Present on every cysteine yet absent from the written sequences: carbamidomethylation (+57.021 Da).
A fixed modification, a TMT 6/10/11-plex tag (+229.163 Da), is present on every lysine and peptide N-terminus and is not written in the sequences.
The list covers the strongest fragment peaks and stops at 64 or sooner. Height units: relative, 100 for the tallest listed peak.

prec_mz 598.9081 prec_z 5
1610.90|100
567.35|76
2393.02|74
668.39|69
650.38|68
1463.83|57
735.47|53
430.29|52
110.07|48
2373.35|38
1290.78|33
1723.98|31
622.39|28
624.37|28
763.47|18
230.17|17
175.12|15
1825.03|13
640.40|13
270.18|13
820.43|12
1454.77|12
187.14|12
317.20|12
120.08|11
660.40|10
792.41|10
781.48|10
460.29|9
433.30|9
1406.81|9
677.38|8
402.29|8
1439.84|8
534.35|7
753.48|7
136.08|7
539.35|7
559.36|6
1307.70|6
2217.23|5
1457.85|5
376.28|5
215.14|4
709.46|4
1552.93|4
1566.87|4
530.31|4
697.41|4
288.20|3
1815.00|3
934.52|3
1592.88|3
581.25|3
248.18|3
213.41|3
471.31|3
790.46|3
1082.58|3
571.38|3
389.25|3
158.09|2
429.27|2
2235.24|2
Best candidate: QAFTDVATGSLGQGLGAACGMAYTGK 90%
Modified residues: only the fixed ones
Chemical formula: C123[13C]8H210N32[15N]2O41S2
Calculated monoisotopic mass: 2989.5043 Da
Mass error: -0.1 ppm
Matched intensity: 7%
Bond coverage: 7 of 25
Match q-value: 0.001
Source protein: Transketolase (TKT, P29401)
Residues: 115-140
Protein's organism: Homo sapiens
Precursor neutral mass: 2989.504 Da
Order taken from the database: Q1-A2, F3-T4, V6-A22
Fragment assignments: 376.28: y1 | 433.30: y2 | 534.35: y3 | 697.41: y4 | 429.27: b2 | 677.38: b4 | 792.41: b5 | 120.08: imm(F) | 136.08: imm(Y) | 230.17: intact tag

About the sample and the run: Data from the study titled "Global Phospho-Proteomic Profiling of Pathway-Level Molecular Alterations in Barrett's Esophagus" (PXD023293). The sample originates from Homo sapiens. Proteolysis: trypsin. Which instrument? Q Exactive HF-X. Fragments with a clear isotope pattern were recalculated as singly charged ions.